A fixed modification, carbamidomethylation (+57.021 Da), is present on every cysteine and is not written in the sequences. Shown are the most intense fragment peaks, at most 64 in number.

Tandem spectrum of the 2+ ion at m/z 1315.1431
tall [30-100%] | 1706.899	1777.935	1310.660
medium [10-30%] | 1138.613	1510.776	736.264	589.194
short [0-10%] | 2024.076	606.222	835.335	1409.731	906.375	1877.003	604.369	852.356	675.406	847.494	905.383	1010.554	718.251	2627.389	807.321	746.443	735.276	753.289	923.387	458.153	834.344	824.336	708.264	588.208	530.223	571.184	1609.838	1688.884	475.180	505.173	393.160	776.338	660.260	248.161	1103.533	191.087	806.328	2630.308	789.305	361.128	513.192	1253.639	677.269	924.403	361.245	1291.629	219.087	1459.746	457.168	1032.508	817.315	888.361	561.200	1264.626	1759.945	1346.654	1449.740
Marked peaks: 248.161 -> y2, 361.245 -> y3, 604.369 -> y6, 675.406 -> y7, 746.443 -> y8, 847.494 -> y9, 1010.554 -> y10, 1138.613 -> y12, 1253.639 -> y13, 1310.660 -> y14, 1409.731 -> y15, 1510.776 -> y16, 1609.838 -> y17, 1706.899 -> y18, 1777.935 -> y19, 1877.003 -> y20, 2024.076 -> y21, 1264.626 -> y26(2+), 475.180 -> b5, 606.222 -> b6, 753.289 -> b7, 852.356 -> b8, 923.387 -> b9, 1688.884 -> y18-H2O, 457.168 -> b5-H2O, 458.153 -> b5-NH3, 588.208 -> b6-H2O, 589.194 -> b6-NH3, 735.276 -> b7-H2O, 736.264 -> b7-NH3, 834.344 -> b8-H2O, 835.335 -> b8-NH3, 905.383 -> b9-H2O, 906.375 -> b9-NH3, 393.160 -> internal NMF
Leading candidate: TGSDNMFVAPVTVGDGAYTAAGSVITK
Match confidence: 99%
Precursor error: -0.9 ppm
Cleavages seen: 19 of 26
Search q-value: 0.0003
Protein match: Bifunctional protein GlmU (glmU, A0ABY3ZA39)
Protein's organism: Streptomyces rimosus
Order taken from the database: G2-N5, G16-A17, G22-V24, T26-K27

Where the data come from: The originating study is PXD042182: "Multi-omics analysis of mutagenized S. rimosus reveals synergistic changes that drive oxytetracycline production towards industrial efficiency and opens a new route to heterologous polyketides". The specimen is from Streptomyces rimosus subsp. rimosus. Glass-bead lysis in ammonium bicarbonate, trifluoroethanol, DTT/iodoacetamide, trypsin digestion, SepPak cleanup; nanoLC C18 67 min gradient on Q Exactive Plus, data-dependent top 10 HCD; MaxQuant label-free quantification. Recorded for this sample: material: cells. Protease for the digest: trypsin. The software merged each recognised isotope cluster into one peak at charge 1.